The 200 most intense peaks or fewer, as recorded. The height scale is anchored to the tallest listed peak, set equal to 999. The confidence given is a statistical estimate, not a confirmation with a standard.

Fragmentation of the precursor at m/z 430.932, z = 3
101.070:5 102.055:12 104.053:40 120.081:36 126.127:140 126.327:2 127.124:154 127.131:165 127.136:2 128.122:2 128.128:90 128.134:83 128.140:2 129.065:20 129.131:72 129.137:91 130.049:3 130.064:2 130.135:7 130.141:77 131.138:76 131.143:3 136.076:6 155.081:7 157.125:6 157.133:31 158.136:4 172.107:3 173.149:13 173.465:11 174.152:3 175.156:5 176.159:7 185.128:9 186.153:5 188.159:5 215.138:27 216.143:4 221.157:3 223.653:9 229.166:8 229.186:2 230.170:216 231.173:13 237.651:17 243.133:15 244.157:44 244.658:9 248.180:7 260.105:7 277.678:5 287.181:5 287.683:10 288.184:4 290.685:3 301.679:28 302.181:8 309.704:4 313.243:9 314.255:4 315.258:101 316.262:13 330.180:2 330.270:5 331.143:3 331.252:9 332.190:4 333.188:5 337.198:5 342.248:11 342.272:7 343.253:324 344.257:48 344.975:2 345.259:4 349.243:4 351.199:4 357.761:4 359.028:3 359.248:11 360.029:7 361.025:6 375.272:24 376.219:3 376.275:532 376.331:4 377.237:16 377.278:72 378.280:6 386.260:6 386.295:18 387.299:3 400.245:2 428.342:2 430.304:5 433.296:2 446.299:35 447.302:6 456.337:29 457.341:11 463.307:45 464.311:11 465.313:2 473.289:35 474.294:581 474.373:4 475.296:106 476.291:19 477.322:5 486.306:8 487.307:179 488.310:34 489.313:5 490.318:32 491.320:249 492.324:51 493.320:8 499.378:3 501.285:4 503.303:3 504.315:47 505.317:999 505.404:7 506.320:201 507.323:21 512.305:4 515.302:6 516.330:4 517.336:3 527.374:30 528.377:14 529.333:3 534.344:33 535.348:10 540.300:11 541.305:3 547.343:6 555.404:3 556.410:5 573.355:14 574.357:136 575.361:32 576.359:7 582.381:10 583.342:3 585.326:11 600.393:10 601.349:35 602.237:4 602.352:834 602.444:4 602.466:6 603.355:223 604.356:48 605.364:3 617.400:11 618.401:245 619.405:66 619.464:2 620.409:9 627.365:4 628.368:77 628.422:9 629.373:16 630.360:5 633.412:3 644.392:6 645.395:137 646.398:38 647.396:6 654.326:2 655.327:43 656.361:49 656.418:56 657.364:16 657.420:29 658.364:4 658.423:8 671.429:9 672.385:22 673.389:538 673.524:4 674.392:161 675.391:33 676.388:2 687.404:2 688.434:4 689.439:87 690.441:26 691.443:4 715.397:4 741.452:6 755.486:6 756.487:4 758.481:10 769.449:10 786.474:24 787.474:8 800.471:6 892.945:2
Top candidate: [TMT6plex]-IMQALEK[TMT6plex] (99%)
Modifications: a TMT 6/10/11-plex tag on the N-terminus and a TMT 6/10/11-plex tag on K7 | Explained intensity: 83% | Protein: 40S ribosomal protein S19-like protein (CTHT_0071200, G0SFK8) | Location: 104-110 | Neutral mass: 1289.774 Da
Fragment ions: 101.070: immonium Q; 102.055: immonium E; 104.053: immonium M; 126.127: reporter ion; 127.124: reporter ion; 127.131: reporter ion; 127.136: reporter ion; 128.122: reporter ion; 128.128: reporter ion; 128.134: reporter ion; 128.140: reporter ion; 129.131: reporter ion; 129.137: reporter ion; 130.135: reporter ion; 130.141: reporter ion; 131.138: reporter ion; 131.143: reporter ion; 157.133: int AL-CO; 158.136: int AL-CO iso1; 185.128: int AL; 215.138: int LE-CO; 216.143: int LE-CO iso1; 230.170: intact tag; 231.173: intact tag iso1; 243.133: int LE; 244.157: y2-H2O++; 244.658: y2-H2O++ iso1; 260.105: int MQ; 309.704: y3++; 315.258: a1; 316.262: a1 iso1; 331.143: int MQA; 343.253: b1; 344.257: b1 iso1; 345.259: b1 iso2; 359.248: y1-NH3; 376.275: y1; 377.278: y1 iso1; 378.280: y1 iso2; 400.245: y5-H2O++; 446.299: a2; 447.302: a2 iso1; 474.294: b2; 475.296: b2 iso1; 487.307: y2-H2O; 488.310: y2-H2O iso1; 489.313: y2-H2O iso2; 505.317: y2; 506.320: y2 iso1; 507.323: y2 iso2; 574.357: a3; 575.361: a3 iso1; 576.359: a3 iso2; 585.326: b3-NH3; 600.393: y3-H2O; 602.352: b3; 603.355: b3 iso1; 604.356: b3 iso2; 605.364: b3 iso3; 618.401: y3; 619.405: y3 iso1; 620.409: y3 iso2; 645.395: a4; 646.398: a4 iso1; 647.396: a4 iso2; 656.361: b4-NH3; 657.364: b4-NH3 iso1; 658.364: b4-NH3 iso2; 671.429: y4-H2O; 673.389: b4; 674.392: b4 iso1; 675.391: b4 iso2; 689.439: y4; 690.441: y4 iso1; 691.443: y4 iso2; 758.481: a5; 769.449: b5-NH3; 786.474: b5; 787.474: b5 iso1; 800.471: y5-NH3
Likely co-fragmented peptide: [TMT6plex]-LLAEVASK[TMT6plex] (3+, m/z 430.28): 456.337: b2; 463.307: y2; 527.374: b3; 534.344: y3; 633.412: y4; 656.418: b4; 755.486: b5

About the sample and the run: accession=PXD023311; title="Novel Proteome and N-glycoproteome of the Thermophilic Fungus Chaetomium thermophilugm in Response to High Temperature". This one is from Thermochaetoides thermophila. Sample conditions: strain: CGMCC 3.17990; material: mycelium; medium: CCM medium; time: 3 days growth; temperature: 30, 50 and 55 °C mixed in one TMT set; fraction: 13. enzyme=trypsin. Setup: Q Exactive Plus, HCD.